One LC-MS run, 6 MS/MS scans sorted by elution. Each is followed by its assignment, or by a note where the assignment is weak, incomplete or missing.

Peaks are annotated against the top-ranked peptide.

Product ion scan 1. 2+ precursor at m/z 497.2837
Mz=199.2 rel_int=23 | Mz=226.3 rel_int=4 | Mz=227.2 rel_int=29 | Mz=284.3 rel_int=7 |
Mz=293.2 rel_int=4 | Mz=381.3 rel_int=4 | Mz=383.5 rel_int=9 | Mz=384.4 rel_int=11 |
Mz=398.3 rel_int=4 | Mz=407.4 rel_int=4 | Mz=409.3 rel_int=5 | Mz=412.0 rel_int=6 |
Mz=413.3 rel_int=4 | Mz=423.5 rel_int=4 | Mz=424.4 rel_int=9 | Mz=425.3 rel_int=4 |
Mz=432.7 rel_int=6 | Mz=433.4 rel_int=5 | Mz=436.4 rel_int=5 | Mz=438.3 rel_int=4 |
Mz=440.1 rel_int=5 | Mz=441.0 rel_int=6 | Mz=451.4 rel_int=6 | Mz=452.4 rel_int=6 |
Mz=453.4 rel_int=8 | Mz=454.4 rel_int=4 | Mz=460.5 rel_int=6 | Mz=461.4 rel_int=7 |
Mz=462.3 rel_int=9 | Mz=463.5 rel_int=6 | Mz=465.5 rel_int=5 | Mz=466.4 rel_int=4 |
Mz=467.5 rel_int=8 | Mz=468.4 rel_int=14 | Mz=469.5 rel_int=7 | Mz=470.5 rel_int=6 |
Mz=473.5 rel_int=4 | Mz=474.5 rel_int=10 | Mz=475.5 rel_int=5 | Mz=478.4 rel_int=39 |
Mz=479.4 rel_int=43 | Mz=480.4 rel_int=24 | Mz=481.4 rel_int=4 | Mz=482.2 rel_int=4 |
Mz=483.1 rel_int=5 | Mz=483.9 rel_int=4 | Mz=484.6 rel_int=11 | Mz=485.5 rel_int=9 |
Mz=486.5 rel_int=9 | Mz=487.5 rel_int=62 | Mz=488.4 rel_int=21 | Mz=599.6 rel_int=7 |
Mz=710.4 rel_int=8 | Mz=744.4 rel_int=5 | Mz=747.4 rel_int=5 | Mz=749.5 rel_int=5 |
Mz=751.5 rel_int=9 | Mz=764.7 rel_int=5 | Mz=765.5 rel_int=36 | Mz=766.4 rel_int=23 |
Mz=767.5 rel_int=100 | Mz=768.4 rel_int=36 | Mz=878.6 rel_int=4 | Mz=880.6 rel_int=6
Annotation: none made
Ranking: no peptide assigned
Measured neutral mass: 992.553 Da

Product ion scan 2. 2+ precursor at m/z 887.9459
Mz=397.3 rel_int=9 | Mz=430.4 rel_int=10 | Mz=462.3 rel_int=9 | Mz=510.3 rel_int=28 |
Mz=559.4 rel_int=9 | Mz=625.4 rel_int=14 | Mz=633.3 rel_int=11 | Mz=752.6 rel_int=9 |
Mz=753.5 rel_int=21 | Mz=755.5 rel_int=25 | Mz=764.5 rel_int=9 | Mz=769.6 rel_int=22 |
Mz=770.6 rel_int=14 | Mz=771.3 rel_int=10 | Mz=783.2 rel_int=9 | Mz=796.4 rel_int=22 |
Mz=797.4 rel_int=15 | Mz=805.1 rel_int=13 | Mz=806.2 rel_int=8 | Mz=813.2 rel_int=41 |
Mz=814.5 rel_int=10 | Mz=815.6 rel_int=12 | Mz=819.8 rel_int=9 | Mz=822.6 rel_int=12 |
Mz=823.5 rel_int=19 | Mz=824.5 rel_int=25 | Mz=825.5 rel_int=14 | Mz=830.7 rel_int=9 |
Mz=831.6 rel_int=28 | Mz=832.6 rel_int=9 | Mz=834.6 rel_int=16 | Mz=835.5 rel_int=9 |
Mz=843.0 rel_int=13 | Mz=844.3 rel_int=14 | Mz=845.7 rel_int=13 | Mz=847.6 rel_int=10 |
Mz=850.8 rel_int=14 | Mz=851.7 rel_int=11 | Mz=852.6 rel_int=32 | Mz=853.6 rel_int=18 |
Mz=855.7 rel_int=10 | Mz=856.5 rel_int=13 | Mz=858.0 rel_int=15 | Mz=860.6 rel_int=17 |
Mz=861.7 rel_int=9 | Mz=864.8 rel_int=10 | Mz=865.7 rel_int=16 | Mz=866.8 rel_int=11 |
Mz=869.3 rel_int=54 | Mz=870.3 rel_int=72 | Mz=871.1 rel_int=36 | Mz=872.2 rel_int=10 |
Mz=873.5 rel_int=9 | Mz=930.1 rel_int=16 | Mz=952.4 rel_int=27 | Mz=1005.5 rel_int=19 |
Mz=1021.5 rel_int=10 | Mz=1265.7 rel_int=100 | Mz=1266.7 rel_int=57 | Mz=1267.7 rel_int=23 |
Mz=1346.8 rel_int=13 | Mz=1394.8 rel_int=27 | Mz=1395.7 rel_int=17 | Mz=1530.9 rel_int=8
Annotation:
ion	m/z
y3 +LC(cam)R(me)	462.3
y4 +Y	625.4
y5 +Q	753.5
y6 +A	824.5
y7 +Q	952.4
y10 +PTD	1265.7
y11 +E	1394.8
y13++ +AV	783.2
y14++ +P	831.6
b5	510.3
b8 +PTD	823.5
b10-NH3	1005.5
y6 iso1	825.5
y10 iso1	1266.7
y11 iso1	1395.7
Ranking:
- LPAVEPTDQAQYLC(cam)R(me), 85%
- none of these, 15%
Calculated monoisotopic mass: 1773.8720 Da
Mass error: +3.0 ppm
Organism: Homo sapiens
Measured neutral mass: 1773.877 Da

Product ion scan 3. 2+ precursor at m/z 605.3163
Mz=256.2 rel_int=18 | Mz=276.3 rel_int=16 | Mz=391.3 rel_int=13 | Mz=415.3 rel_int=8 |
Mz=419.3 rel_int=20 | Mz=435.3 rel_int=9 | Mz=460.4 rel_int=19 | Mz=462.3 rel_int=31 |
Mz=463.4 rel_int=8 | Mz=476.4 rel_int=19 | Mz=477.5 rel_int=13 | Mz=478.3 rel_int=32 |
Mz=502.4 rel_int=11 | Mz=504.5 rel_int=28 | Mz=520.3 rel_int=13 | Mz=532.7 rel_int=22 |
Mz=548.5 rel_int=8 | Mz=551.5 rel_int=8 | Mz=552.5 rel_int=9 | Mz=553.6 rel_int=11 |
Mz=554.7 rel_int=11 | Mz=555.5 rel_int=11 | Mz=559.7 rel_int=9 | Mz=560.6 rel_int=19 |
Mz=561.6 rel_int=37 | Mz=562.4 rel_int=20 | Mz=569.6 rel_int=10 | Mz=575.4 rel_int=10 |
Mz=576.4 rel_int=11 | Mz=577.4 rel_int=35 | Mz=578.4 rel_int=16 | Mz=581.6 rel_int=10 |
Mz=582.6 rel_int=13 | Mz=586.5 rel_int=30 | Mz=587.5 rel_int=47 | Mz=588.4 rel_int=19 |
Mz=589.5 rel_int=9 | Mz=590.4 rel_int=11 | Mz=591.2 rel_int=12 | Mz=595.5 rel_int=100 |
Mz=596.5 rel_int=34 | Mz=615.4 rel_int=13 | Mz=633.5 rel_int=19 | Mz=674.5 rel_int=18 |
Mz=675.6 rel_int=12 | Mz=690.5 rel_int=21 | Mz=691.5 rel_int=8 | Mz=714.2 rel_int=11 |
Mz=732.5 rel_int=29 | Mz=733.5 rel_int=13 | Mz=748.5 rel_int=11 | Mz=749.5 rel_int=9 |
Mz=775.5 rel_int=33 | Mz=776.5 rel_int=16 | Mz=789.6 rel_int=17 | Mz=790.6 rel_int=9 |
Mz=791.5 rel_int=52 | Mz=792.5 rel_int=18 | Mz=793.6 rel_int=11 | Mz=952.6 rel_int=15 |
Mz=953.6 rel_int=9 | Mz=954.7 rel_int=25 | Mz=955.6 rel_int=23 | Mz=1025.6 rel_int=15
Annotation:
ion	m/z
y2 +TR	276.3
y3 +W(ox)	478.3
y4 +V	577.4
y5 +L	690.5
y6 +T	791.5
y7 +Y	954.7
y8 +A	1025.6
b3 +SPA	256.2
b4 +Y	419.3
b5 +T	520.3
b6 +L	633.5
b7 +V	732.5
y3-H2O	460.4
b5-H2O	502.4
b6-H2O	615.4
a4	391.3
y4 iso1	578.4
y5 iso1	691.5
b7 iso1	733.5
y6 iso1	792.5
Ranking:
- SPAYTLVW(ox)TR, 75%
- none of these, 25%
Measured neutral mass: 1208.618 Da

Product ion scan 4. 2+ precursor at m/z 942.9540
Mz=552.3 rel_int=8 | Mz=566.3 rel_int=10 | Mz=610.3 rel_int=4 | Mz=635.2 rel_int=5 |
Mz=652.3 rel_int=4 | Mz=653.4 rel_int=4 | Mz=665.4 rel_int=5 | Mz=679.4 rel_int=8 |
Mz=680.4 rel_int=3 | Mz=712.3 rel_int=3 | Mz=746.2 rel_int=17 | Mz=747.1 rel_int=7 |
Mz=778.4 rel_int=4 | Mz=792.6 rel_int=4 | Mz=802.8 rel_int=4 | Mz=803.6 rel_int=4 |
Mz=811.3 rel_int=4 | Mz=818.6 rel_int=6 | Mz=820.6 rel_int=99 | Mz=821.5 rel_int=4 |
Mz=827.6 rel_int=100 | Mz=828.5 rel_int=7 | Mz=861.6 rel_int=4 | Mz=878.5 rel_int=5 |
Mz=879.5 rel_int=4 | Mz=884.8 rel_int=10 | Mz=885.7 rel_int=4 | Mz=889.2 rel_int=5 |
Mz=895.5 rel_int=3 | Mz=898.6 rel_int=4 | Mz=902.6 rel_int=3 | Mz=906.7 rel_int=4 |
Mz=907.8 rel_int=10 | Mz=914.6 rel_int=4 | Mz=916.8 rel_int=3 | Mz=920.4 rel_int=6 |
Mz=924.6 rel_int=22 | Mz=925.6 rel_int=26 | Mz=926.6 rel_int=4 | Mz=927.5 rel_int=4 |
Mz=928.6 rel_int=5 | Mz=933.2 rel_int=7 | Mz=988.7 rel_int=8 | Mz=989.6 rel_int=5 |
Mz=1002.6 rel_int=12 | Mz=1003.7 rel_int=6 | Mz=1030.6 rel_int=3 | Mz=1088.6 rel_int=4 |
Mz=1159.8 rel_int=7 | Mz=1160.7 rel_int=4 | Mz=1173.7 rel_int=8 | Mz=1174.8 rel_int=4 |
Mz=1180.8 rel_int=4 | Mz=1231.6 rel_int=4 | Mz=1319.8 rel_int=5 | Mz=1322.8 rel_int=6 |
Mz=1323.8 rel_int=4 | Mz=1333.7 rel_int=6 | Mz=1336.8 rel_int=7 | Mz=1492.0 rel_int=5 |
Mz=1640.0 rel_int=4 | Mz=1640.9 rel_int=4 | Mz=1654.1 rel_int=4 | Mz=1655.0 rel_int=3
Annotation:
ion	m/z
y5	566.3
y6 +I	679.4
y7 +L	792.6
y9 +PL	1002.6
y11 +GN	1173.7
y12 +Y	1336.8
y15++ +PGY	827.6
b6	712.3
y6 iso1	680.4
y9 iso1	1003.7
y11 iso1	1174.8
Ranking:
- C(cam)APGYYGNPLLIGSTC(pam)K, 45%
- none of these, 55%
Measured neutral mass: 1883.893 Da

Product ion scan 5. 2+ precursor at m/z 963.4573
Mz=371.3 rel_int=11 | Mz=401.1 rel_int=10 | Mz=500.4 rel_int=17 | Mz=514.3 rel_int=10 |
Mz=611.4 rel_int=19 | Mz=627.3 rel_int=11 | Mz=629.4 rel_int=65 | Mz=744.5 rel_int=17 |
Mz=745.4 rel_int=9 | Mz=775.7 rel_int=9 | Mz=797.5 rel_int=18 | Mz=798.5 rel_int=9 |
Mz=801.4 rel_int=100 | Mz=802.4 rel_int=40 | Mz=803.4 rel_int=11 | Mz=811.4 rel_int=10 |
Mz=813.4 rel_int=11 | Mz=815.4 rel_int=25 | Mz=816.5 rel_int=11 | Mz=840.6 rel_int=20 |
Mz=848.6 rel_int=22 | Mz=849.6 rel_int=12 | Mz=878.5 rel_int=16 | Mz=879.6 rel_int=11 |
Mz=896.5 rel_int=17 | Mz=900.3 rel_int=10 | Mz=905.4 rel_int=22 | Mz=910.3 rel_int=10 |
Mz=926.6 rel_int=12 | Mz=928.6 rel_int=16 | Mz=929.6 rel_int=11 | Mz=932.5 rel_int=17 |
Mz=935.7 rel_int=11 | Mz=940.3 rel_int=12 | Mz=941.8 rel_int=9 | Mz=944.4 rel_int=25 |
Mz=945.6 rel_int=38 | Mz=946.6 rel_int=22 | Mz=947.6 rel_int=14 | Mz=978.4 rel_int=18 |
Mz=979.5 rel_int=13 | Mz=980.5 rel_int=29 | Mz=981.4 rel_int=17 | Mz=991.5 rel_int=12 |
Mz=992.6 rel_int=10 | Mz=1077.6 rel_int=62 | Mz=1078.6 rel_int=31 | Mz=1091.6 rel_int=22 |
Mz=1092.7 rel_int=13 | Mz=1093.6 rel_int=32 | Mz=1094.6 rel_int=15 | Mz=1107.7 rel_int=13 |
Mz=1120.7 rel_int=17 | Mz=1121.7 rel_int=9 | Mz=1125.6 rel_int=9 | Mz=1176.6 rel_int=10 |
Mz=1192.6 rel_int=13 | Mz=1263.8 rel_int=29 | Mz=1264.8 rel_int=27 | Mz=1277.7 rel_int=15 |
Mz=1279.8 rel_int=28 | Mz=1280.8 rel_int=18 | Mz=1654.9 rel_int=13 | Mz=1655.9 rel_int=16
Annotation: none made
Ranking: unknown
Measured neutral mass: 1924.900 Da

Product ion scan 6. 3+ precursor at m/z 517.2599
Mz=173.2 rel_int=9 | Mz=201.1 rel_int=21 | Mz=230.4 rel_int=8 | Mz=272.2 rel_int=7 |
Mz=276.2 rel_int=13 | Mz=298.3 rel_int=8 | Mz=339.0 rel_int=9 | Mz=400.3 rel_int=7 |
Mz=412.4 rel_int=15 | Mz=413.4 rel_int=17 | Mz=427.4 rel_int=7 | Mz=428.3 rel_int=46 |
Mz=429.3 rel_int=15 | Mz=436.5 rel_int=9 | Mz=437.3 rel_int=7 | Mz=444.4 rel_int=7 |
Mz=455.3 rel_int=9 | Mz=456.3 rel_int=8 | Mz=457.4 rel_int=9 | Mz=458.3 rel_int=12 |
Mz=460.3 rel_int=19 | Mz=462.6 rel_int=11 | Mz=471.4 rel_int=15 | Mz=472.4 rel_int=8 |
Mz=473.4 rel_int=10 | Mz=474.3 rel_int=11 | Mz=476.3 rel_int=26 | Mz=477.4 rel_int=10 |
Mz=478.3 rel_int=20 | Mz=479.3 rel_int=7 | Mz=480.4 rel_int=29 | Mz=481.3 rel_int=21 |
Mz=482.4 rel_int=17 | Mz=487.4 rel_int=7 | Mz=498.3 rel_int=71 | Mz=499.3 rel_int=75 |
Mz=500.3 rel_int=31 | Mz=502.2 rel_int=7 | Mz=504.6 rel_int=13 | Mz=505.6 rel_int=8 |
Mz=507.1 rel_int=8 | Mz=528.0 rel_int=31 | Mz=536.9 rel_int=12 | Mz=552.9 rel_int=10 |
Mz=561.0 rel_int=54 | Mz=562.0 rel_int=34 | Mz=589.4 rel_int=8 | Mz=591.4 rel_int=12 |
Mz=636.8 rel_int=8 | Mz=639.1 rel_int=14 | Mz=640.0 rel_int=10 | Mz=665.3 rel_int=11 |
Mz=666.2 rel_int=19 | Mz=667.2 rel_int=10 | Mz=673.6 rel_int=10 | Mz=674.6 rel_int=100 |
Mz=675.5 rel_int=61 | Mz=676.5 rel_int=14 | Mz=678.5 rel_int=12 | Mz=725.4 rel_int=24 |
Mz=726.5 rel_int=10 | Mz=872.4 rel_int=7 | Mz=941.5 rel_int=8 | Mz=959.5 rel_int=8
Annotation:
ion	m/z
y2 +TR	276.2
y3 +W(ox)	478.3
y4 +I	591.4
y5 +S	678.5
y6++ +F	413.4
b2 +AE	201.1
b3 +A	272.2
b5 +GV	428.3
b8 +PAE	725.4
b9 +F	872.4
b10 +S	959.5
b10++	480.4
b11++ +I	536.9
y3-H2O	460.3
b10-H2O++	471.4
b11-H2O++	528.0
a2	173.2
a5	400.3
b5 iso1	429.3
y3 iso1	479.3
b8 iso1	726.5
Ranking:
- AEAGVPAEFSIW(ox)TR, 75%
- none of these, 25%
Measured neutral mass: 1548.758 Da

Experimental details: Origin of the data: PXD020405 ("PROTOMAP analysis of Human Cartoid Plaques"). organism=Homo sapiens. Recorded for this sample: material: carotid atherosclerotic plaque tissue; clinical group: carotid atherosclerosis; method: SDS-PAGE in-gel tryptic digest, label-free LC-MS/MS; fraction: gel band 1. The digesting enzyme was trypsin. The experiment used CID for fragmentation. Fragment m/z values are accurate only to about 0.5.